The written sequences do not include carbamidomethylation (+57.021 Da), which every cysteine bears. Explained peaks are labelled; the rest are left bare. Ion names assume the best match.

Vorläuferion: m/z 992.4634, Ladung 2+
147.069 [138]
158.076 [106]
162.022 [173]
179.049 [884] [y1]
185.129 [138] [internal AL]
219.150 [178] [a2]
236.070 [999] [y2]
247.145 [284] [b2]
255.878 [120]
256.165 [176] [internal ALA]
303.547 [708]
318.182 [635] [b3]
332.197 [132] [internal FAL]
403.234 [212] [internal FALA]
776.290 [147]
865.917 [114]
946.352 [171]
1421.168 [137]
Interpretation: VFALAPGCGTTSDSTVALGC, 60%
Observed mass: 1982.912 Da

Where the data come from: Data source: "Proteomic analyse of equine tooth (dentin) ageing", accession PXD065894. Source species: Equus caballus. Dentin powder decalcified with EDTA, then guanidine hydrochloride extraction, dialysis, trypsin digestion, C18 ZipTip desalting; nano-LC C18 90 min gradient, Q Exactive HF DDA top16 HCD, label-free quantification. Sample conditions: material: dentin. Digestion: trypsin. The measurements were made on Q Exactive HF.